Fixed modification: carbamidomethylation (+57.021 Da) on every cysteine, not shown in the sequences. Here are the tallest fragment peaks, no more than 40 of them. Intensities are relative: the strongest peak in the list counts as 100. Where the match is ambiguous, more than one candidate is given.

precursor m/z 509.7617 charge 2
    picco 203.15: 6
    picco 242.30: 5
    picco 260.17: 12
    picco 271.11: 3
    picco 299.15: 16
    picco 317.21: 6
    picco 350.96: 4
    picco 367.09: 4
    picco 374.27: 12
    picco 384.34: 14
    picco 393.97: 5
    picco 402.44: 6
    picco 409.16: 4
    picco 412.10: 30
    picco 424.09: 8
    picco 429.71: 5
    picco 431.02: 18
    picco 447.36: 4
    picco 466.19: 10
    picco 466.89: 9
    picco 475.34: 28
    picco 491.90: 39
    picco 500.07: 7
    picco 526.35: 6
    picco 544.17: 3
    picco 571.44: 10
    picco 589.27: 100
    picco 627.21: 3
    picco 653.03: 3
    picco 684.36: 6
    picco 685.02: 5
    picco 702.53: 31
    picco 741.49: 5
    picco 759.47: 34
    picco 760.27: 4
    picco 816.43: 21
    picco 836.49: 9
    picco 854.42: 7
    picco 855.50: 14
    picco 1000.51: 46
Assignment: DSNLNTLNK
P(correct): 98%
Theoretical neutral mass: 1017.5091 Da
Bond coverage: 5 of 8
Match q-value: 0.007
Residues whose order the peaks leave open: D1-S2, L7-K9
Annotated peaks:
203.15 b2
299.15 b3-18
317.21 b3
374.27 y3
412.10 b4-18
475.34 y4
526.35 b5-18
544.17 b5
571.44 y5-18
589.27 y5
627.21 b6-18
684.36 y6-18
702.53 y6
741.49 b7-17
816.43 y7
854.42 b8-18
855.50 b8-17

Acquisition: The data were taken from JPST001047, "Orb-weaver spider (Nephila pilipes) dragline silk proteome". The material is from Nephila pilipes. The sample: material: dragline silk. Protein digestion was performed with trypsin. The instrument in this experiment was LTQ Orbitrap. MS2 resolution: low (0.5 m/z tolerance).